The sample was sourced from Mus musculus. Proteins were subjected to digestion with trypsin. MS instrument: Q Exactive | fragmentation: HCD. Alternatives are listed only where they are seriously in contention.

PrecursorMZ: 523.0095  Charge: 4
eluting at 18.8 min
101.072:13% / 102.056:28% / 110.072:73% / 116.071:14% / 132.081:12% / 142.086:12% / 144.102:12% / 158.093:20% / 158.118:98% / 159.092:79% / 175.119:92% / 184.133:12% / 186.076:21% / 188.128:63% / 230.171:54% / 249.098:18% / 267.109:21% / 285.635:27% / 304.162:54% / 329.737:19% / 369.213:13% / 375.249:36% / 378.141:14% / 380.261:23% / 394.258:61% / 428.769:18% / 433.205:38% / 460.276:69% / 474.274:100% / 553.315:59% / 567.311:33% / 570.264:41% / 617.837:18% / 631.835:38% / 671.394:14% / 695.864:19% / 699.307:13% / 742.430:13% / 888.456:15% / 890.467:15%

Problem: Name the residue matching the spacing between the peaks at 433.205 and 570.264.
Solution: Here the gap is 137.059, a match for histidine (H) with its residue mass of 137.059.

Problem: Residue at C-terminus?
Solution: R = arginine.

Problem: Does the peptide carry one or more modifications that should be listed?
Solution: Yes. On the peptide: a TMT 6/10/11-plex tag on the N-terminus, a TMT 6/10/11-plex tag on K2 and carbamidomethylation on C4.

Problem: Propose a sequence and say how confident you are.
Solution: [TMT6plex]-AK[TMT6plex]EC[Carbamidomethyl]WEQEHEER
Assignment confidence: 99%

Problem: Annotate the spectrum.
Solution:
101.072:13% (imm Q) / 102.056:28% (imm E) / 110.072:73% (imm H) / 116.071:14% (none) / 132.081:12% (none) / 142.086:12% (none) / 144.102:12% (none) / 158.093:20% (y1-NH3) / 158.118:98% (none) / 159.092:79% (imm W) / 175.119:92% (y1) / 184.133:12% (none) / 186.076:21% (none) / 188.128:63% (none) / 230.171:54% (tag ion) / 249.098:18% (internal EH-H2O) / 267.109:21% (internal EH) / 285.635:27% (y4^2+) / 304.162:54% (y2) / 329.737:19% (b2^2+) / 369.213:13% (none) / 375.249:36% (none) / 378.141:14% (none) / 380.261:23% (none) / 394.258:61% (b3^2+) / 428.769:18% (none) / 433.205:38% (y3) / 460.276:69% (none) / 474.274:100% (b4^2+) / 553.315:59% (none) / 567.311:33% (b5^2+) / 570.264:41% (y4) / 617.837:18% (none) / 631.835:38% (b6^2+) / 671.394:14% (none) / 695.864:19% (b7^2+) / 699.307:13% (y5) / 742.430:13% (none) / 888.456:15% (none) / 890.467:15% (none)